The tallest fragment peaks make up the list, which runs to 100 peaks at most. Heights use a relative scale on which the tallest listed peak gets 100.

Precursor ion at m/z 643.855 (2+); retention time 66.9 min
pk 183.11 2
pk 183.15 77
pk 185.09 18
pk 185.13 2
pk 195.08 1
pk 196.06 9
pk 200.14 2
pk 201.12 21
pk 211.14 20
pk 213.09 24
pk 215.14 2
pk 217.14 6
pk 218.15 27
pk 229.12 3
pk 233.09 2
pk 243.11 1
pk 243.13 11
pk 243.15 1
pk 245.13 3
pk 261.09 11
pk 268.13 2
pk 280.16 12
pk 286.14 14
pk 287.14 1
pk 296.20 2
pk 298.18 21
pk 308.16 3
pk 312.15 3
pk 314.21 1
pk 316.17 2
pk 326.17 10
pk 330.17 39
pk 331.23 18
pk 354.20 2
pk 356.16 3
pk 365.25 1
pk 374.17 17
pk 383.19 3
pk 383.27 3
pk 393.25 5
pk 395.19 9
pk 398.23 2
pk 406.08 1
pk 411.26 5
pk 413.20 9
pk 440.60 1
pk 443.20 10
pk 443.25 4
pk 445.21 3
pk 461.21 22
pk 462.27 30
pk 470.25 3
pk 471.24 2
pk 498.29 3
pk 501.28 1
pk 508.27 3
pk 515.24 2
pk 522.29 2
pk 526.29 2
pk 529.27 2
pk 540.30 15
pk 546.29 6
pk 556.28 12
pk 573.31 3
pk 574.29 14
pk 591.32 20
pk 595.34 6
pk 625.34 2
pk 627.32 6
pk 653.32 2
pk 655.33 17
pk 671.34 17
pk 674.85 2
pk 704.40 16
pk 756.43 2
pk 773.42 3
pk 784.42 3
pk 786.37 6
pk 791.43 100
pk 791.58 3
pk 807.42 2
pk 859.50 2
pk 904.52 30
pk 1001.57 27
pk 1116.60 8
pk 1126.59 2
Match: GIDPISLEMLAK (confidence 0.99)
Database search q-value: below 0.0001
From protein: Chaperonin TCP20 (LMXM_13_1660, E9APJ0)
Location: 299-310
Protein's organism: Leishmania mexicana
Assigned peaks: internal-PI-CO = 183.15, internal-DP-CO = 185.09, internal-LA = 185.13, y2-H2O = 200.14, y2-NH3 = 201.12, internal-PI = 211.14, internal-DP = 213.09, internal-LE-CO = 215.14, internal-ML-CO = 217.14, y2 = 218.15, internal-ID = 229.12, internal-EM-CO = 233.09, internal-LE = 243.13, internal-ML = 245.13, internal-EM = 261.09, b3-H2O = 268.13, internal-PIS-H2O = 280.16, b3 = 286.14, internal-PIS = 298.18, internal-SLE-H2O = 312.15, y3-NH3 = 314.21, internal-MLA = 316.17, internal-IDP = 326.17, internal-SLE = 330.17, y3 = 331.23, internal-LEM-H2O = 356.16, internal-LEM = 374.17, b4 = 383.19, internal-PISL = 411.26, internal-DPIS = 413.20, internal-ISLE = 443.25, internal-SLEM = 461.21, y4 = 462.27, internal-PISLE = 540.30, y5-H2O = 573.31, y5-NH3 = 574.29, y5 = 591.32, internal-PISLEM = 671.34, y6 = 704.40, y7-H2O = 773.42, y7 = 791.43, b8-H2O = 807.42, y8 = 904.52, y9 = 1001.57, y10 = 1116.60

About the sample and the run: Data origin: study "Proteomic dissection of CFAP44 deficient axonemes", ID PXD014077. The sample was taken from Leishmania mexicana MHOM/GT/2001/U1103. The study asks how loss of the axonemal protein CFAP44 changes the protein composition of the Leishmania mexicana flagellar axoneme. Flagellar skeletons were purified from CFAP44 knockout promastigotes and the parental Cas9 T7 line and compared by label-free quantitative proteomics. Experimental condition: strain: MHOM/GT/2001/U1103 Cas9 T7; material: flagellar skeletons (axonemes) of promastigotes; genotype: parental (Cas9 T7); extract: detergent- and salt-insoluble flagellar skeleton fraction. Digestion: trypsin. Measured on Q Exactive (HCD).